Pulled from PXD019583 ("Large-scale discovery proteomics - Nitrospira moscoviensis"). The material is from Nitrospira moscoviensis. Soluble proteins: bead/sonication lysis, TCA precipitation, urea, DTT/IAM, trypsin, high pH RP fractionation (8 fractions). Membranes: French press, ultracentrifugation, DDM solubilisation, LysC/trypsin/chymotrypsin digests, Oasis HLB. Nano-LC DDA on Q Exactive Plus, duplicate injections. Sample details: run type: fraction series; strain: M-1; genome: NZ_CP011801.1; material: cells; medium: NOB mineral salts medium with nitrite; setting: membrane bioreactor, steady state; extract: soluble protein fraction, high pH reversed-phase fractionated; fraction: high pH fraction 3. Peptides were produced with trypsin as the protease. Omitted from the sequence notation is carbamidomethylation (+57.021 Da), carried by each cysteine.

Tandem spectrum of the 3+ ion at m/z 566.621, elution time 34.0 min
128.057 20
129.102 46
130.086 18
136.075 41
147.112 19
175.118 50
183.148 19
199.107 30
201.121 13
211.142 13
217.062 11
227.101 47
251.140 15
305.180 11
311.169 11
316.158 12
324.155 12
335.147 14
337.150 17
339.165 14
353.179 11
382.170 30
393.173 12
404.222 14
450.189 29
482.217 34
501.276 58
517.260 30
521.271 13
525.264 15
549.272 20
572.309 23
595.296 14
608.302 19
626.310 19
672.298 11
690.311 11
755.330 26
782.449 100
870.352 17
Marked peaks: y1 (175.118) | y4 (404.222) | y5 (501.276) | y5++ (251.140) | y6 (572.309) | y8 (782.449) | b6 (690.311) | b5-H2O (525.264) | b6-CH4SO (626.310) | b6-H2O (672.298) | b6-NH3++ (337.150) | b8-NH3++ (450.189) | int(PEP) (324.155)
Best match: EKGDLM[Oxidation]PEPLAPSAAR, probability 0.90
PTMs: oxidation on M6
Explained intensity: 40%
Cleavages seen: 6 of 15
Observed mass: 1696.841 Da
Order not fixed by the main ion series: E1-M6, P7-E8, P9-L10, S13-A15